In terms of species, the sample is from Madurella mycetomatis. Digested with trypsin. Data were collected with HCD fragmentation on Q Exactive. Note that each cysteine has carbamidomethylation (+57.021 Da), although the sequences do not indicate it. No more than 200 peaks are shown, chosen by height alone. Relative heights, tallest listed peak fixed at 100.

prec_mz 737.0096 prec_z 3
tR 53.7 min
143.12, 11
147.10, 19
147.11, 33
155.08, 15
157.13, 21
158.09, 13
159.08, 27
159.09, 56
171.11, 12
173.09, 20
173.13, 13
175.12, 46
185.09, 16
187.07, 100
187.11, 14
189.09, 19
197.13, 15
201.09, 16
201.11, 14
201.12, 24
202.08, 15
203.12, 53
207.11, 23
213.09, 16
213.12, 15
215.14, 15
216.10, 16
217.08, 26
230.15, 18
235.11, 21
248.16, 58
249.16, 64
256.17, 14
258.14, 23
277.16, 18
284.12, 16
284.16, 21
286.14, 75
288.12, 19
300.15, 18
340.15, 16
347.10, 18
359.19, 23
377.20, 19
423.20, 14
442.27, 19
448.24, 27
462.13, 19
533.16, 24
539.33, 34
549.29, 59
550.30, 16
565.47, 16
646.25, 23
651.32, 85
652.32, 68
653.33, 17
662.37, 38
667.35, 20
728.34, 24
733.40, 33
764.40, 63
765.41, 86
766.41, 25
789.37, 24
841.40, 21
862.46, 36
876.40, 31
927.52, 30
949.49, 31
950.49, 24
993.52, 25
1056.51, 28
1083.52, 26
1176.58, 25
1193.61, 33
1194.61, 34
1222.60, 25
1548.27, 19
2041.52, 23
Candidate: DAVIADCGELSESEAITAETK
Posterior probability: 99%
Close rivals: none
Modified residues: only the fixed ones; Chemical formula: C90H149N23O39S; Explained intensity: 31%; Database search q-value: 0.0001; Neutral mass: 2208.007 Da; Order taken from the database: D1-A2, I4-E12
Interpreted peaks: y1 (147.11); a2 (159.08); b2 (187.07); y2-H2O (230.15); y2 (248.16); a3 (258.14); b3 (286.14); internal SEA (288.12); internal IAD (300.15); internal ADC (347.10); y3-H2O (359.19); y3 (377.20); y4 (448.24); internal DCGE (462.13); y5 (549.29); y6 (662.37); y7 (733.40); y8 (862.46); y9 (949.49); y9 M+1 (950.49)